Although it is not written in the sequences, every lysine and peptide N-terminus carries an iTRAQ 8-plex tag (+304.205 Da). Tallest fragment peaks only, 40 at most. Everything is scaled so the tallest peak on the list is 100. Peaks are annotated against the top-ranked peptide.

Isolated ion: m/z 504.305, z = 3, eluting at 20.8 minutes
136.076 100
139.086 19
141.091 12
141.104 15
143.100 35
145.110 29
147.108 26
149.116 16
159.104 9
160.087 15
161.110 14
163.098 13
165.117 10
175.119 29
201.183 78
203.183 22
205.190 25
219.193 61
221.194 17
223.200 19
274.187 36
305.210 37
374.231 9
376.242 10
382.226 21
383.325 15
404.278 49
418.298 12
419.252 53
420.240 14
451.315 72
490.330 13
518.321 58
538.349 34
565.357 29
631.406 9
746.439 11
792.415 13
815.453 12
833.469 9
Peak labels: [(451.315, "y_1"), (565.357, "y_2"), (419.252, "b_1"), (518.321, "b_2"), (631.406, "b_3"), (746.439, "b_4"), (833.469, "b_5"), (374.231, "y_4-H2O 2+"), (815.453, "b_5-H2O"), (490.330, "a_2"), (305.210, "intact tag")]
Ranked matches: {"NVIDSLNK": "high"}
Modifications: only the fixed ones
Elemental formula: C52[13C]14H115N17[15N]2O20
Theoretical neutral mass: 1509.8976 Da
Matched intensity: 29%
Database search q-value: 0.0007
Source protein: Neuronal intermediate filament family member 2 (A0A3Q1G6P4)
Residues: 312-319
Taxon: Acanthochromis polyacanthus
Neutral mass: 1509.893 Da
Residues whose order the peaks leave open: none

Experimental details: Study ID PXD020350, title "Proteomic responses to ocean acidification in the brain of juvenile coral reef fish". The sample was taken from Acanthochromis polyacanthus. Recorded for this sample: material: whole brain; time: juvenile, 5 weeks old; extract: protein, tryptic peptides, SCX fractionated; mixed channels: control and elevated CO2 (short-term, long-term, inter-generational) for sensitive and tolerant parental phenotypes. The proteins underwent trypsin digestion. Mass spectrometer: Q Exactive HF.